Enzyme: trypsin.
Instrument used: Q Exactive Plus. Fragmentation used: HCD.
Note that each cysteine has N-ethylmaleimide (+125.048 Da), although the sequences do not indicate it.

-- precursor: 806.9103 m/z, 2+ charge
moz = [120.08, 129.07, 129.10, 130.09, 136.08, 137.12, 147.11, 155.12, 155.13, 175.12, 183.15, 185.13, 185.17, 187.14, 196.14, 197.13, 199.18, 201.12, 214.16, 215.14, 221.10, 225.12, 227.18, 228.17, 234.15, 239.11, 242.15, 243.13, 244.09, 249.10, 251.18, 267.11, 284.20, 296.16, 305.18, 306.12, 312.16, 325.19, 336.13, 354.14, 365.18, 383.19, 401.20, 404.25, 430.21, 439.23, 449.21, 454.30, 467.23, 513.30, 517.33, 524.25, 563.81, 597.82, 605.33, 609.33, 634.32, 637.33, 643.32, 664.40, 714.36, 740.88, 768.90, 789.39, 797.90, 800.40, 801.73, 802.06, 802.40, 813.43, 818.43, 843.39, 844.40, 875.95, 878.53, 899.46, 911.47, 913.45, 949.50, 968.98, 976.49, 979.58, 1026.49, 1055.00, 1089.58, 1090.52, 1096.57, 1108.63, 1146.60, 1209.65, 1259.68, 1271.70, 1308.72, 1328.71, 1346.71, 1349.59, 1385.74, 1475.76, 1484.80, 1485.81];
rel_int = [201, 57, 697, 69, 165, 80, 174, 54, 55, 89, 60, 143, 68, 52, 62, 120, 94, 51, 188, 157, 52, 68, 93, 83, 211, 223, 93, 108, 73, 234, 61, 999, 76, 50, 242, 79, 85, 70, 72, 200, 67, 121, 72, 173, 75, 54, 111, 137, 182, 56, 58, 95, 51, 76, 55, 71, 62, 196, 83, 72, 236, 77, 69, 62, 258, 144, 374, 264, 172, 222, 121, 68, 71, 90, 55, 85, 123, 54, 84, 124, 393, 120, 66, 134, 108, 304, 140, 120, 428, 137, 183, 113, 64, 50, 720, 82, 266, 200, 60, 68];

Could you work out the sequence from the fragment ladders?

The precursor is at m/z 806.9103, its charge is 2+, and its neutral mass is 1611.806 Da.

Reading from the C-terminal end, the y series starts at water plus a proton (19.018):
y1 185.13: +166.11 = R(+10.01)
y3 430.21: +245.08 = tentatively M + N, order unknown
y5 643.32: +213.11 = tentatively G + R, or N + V, order unknown
y6 714.36: +71.04 = A
y7 813.43: +99.07 = V
y8 976.49: +163.06 = Y
y9 1089.58: +113.09 = L/I
y10 1146.60: +57.02 = G
y11 1259.68: +113.08 = L/I
y12 1346.71: +87.03 = S
y13 1475.76: +129.05 = E
MH+ exceeds the last y ion by 137.05, corresponding to H

With a proton (1.007) as the starting point, the b ladder from the N-terminus reads:
b2 267.11: +266.10 = tentatively E + H, order unknown
b3 354.14: +87.03 = S
b4 467.23: +113.09 = L/I
b5 524.25: +57.02 = G
b6 637.33: +113.08 = L/I
b7 800.40: +163.07 = Y
b8 899.46: +99.06 = V

From these steps alone: HESLGLYVA[213.11][245.08]R[+10.0083]. Each L may be isoleucine.

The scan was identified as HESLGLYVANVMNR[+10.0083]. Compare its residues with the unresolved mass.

NV weighs 213.111, for the gap of 213.11.
MN weighs 245.083, for the gap of 245.08.
Total: 1611.807 Da calculated, 1611.806 Da from the precursor.

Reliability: 99%
Annotated peaks:
* 267.11 = b2
* 1346.71 = y12
* 1146.60 = y10
* 976.49 = y8
* 797.90 = parent-H2O^2
* 714.36 = y6
* 249.10 = b2-H2O
* 239.11 = a2
* 813.43 = y7
* 1475.76 = y13
* 354.14 = b3
* 637.33 = b6
* 1259.68 = y11
* 467.23 = b4
* 136.08 = Imm-Y
* 800.40 = b7
* 185.13 = y1
* 449.21 = b4-H2O
* 1089.58 = y9
* 524.25 = b5
* 899.46 = b8
* 643.32 = y5
* 284.20 = int. LGL
* 430.21 = y3
* 336.13 = b3-H2O
* 609.33 = a6
* 439.23 = a4
* 201.12 = int. SL
* 1328.71 = y12-H2O